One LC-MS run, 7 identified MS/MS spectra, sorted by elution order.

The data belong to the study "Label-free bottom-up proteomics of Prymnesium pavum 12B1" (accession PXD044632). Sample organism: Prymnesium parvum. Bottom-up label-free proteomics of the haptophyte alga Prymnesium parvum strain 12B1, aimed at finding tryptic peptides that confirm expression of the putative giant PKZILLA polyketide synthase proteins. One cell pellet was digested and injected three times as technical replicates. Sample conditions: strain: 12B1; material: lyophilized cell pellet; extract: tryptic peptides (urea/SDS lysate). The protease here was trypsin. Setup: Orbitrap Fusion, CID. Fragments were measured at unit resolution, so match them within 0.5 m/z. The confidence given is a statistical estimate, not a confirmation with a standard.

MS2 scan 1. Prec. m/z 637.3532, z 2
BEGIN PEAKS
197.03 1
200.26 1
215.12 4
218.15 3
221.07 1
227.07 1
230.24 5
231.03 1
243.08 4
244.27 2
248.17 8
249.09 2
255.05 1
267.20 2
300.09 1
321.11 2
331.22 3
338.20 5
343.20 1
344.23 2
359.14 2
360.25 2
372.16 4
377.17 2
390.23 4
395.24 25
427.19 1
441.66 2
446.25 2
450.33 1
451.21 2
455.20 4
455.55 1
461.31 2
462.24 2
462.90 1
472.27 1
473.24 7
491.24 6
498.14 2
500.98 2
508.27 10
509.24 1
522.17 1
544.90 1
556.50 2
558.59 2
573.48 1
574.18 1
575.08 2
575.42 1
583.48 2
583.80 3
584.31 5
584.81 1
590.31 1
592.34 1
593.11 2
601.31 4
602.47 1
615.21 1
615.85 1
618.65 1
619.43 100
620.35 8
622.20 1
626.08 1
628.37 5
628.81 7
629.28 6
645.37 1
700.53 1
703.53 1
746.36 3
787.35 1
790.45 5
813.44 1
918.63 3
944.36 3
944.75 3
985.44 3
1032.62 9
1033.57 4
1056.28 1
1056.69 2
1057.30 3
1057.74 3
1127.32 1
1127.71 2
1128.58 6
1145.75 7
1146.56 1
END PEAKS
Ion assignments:
y2 218.15
b3-H2O 338.20
y8 790.45
y9 918.63
b9 985.44
y10 1032.62
y10 iso1 1033.57
b10 1056.69
y11-NH3 1128.58
y11 1145.75
y11 iso1 1146.56
Putative peptide: KINQSLETAAAK
Conf.: 99%
Modified residues: none
Error: -9.3 ppm
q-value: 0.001

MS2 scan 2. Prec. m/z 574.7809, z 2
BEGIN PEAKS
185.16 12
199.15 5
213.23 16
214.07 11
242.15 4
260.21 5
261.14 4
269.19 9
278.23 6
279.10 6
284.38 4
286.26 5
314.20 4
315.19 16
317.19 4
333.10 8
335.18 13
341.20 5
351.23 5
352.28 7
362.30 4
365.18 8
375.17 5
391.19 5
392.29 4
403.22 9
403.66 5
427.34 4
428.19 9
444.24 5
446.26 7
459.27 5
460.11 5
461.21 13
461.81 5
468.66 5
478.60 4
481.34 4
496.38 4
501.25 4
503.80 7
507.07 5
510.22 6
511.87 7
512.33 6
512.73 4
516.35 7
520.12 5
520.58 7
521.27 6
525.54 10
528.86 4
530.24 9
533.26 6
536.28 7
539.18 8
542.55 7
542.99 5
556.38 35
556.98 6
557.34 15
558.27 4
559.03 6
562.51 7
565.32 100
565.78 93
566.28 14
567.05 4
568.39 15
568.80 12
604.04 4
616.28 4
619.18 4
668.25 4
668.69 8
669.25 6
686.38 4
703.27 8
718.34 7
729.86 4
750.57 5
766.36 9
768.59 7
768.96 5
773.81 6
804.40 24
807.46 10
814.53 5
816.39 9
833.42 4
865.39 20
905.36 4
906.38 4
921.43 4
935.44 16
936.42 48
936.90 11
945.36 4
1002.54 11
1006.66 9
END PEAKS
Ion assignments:
b3 214.07
y3-H2O 315.19
a4 317.19
y3 333.10
b5-H2O 428.19
y4-NH3 444.24
b5 446.26
y4 461.21
y10-H2O²⁺ 530.24
prec-H2O²⁺ 565.32
y6-NH3 686.38
y6 703.27
y7 804.40
b8 816.39
y8 935.44
b9 945.36
b10 1002.54
Putative peptide: AAAMTELQEGK
Conf.: 99%
Modified residues: none
Error: -6.2 ppm
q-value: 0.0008

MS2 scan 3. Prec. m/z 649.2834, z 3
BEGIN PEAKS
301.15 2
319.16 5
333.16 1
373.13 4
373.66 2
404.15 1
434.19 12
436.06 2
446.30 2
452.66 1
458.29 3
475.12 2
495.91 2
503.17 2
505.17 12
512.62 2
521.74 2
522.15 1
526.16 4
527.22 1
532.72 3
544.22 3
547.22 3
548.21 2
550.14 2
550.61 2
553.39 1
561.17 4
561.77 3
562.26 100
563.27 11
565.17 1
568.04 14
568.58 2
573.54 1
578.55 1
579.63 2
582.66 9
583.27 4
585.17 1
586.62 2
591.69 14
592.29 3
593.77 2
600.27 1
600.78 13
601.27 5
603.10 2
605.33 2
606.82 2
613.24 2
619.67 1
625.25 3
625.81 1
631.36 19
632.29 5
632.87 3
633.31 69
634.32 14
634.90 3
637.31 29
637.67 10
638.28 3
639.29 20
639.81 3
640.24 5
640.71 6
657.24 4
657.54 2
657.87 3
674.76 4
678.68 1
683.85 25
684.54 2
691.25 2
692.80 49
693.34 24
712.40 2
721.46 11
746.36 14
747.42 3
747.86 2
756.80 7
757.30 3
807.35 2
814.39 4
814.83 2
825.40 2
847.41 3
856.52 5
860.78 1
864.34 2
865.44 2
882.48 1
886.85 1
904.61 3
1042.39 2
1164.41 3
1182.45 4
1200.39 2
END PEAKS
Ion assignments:
y3 319.16
y4 434.19
y5 505.17
y11²⁺ 532.72
y6-H2O 544.22
b6-H2O 547.22
y12²⁺ 561.17
y6 562.26
y6 iso1 563.27
b12-H2O²⁺ 591.69
b12²⁺ 600.78
y7 633.31
y7 iso1 634.32
b13²⁺ 657.24
b14-H2O²⁺ 683.85
b14²⁺ 692.80
b15²⁺ 721.46
y8 746.36
y8 iso1 747.42
b16²⁺ 756.80
b17²⁺ 814.39
b8 825.40
y9 847.41
b9-H2O 864.34
b9-H2O iso1 865.44
b12-H2O 1182.45
Putative peptide: EPHGGSPYGC[Carbamidomethyl]GTLAGADGSR
Conf.: 99%
Modified residues: carbamidomethylation on C10
Error: -5.2 ppm
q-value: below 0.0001

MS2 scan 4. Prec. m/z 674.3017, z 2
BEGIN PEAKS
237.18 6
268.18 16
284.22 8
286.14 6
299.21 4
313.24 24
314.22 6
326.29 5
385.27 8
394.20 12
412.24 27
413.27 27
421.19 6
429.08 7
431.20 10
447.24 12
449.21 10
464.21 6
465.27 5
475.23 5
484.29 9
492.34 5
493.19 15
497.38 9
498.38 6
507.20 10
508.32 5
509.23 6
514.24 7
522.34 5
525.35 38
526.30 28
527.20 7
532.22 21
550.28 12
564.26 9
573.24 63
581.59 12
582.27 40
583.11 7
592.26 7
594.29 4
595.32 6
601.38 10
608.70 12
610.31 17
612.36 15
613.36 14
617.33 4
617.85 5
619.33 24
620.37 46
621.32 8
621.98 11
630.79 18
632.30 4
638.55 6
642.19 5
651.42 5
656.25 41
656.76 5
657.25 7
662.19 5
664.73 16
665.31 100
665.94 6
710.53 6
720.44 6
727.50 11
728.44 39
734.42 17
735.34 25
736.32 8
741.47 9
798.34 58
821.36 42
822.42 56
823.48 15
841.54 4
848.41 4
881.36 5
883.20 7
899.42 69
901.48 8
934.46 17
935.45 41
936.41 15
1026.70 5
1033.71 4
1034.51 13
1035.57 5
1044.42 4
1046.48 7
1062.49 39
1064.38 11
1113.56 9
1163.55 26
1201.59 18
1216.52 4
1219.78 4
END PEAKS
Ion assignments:
b3-H2O 268.18
y2 284.22
b3 286.14
a4 421.19
b4-H2O 431.20
y3 447.24
b4 449.21
b5-H2O 532.22
b5 550.28
y9²⁺ 582.27
y4-H2O 592.26
b10²⁺ 601.38
y4 610.31
y10-H2O²⁺ 621.98
y10²⁺ 630.79
prec-H2O²⁺ 665.31
y5 741.47
y6 798.34
y7-H2O 881.36
y7 899.42
b8 901.48
y8-H2O 1044.42
b9-H2O 1046.48
y8 1062.49
b9 1064.38
y9 1163.55
b10 1201.59
Putative peptide: SPTYTGMYYHK
Conf.: 99%
Modified residues: none
Error: -5.7 ppm
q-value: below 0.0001

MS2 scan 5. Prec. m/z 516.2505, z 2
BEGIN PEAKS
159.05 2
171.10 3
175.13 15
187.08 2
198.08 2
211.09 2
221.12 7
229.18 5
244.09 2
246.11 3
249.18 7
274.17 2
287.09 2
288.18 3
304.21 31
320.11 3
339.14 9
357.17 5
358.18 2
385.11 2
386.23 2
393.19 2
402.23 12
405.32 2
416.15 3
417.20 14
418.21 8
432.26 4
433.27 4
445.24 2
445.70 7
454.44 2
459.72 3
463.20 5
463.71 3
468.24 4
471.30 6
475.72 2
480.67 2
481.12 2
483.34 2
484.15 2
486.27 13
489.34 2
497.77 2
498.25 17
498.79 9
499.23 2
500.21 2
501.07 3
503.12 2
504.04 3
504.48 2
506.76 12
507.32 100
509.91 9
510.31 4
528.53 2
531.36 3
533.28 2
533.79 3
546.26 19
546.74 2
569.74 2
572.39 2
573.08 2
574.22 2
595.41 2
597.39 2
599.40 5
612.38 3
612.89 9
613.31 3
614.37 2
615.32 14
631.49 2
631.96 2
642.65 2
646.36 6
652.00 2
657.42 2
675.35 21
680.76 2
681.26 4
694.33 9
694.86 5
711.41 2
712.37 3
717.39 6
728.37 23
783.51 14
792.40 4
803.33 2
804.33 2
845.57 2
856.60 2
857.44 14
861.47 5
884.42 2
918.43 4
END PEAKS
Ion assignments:
y1 175.13
b2-H2O 211.09
b2 229.18
y2 304.21
y6²⁺ 402.23
y3-NH3 416.15
y3 433.27
b4 471.30
prec-H2O²⁺ 507.32
b5 599.40
b6 728.37
y6 803.33
b7 857.44
y7 918.43
Putative peptide: IDELQEER
Conf.: 95%
Modified residues: none
Error: -6.4 ppm
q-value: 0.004

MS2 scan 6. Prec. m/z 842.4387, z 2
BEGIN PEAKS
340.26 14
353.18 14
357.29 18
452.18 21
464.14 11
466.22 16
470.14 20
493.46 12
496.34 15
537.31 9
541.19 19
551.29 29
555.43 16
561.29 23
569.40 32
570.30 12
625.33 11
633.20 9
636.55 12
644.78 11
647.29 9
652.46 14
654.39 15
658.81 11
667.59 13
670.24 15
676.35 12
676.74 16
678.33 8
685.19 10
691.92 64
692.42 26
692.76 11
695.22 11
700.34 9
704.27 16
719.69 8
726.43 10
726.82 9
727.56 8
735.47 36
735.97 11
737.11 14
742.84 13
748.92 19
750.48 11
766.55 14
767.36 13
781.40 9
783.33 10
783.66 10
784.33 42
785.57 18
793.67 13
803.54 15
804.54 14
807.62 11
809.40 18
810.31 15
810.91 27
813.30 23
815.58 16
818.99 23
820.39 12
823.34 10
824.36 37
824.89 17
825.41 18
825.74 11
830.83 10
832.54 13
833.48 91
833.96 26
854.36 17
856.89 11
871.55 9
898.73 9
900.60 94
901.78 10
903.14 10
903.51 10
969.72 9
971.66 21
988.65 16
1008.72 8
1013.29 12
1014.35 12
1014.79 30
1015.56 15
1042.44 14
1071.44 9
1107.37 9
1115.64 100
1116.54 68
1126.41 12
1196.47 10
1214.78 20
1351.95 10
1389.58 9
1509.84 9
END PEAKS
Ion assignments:
b5-H2O 452.18
b5 470.14
b6-H2O 551.29
y5 561.29
b6 569.40
b6 iso1 570.30
b7-H2O 652.46
b7 670.24
y13²⁺ 691.92
y14²⁺ 735.47
b8 784.33
y7 803.54
prec-H2O²⁺ 833.48
y8 900.60
y8 iso1 901.78
y9 1014.79
y10 1115.64
y10 iso1 1116.54
y11 1214.78
Putative peptide: VDSPAVTNPELTEAIK
Conf.: 99%
Modified residues: none
Error: -5.8 ppm
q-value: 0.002

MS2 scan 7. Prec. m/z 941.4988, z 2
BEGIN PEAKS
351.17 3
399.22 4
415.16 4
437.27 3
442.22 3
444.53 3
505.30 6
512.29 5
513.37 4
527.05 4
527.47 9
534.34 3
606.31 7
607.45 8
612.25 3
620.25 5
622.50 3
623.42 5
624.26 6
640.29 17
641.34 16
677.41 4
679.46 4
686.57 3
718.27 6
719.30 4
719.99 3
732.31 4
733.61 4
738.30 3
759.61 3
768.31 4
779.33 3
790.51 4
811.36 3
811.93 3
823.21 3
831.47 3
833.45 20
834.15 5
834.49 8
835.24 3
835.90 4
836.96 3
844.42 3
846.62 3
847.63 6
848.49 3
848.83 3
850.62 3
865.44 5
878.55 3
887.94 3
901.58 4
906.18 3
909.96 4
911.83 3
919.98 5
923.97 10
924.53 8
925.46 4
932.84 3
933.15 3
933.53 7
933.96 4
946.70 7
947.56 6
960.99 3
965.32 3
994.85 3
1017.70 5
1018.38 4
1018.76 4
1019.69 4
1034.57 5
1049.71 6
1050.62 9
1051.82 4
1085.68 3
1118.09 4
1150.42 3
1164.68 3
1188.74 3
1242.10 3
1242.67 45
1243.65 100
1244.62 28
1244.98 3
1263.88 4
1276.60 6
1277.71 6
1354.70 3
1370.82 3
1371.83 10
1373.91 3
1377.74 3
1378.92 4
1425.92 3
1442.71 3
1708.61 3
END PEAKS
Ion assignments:
y5 505.30
b5 512.29
y6 606.31
b6-NH3 623.42
b6 640.29
y8 833.45
b8-H2O 847.63
b8 865.44
y10 1017.70
b10 1049.71
y12 1242.67
y13 1370.82
b13 1377.74
Putative peptide: VLLDAQPQAINLTTGDGR
Conf.: 99%
Modified residues: none
Error: -6.7 ppm
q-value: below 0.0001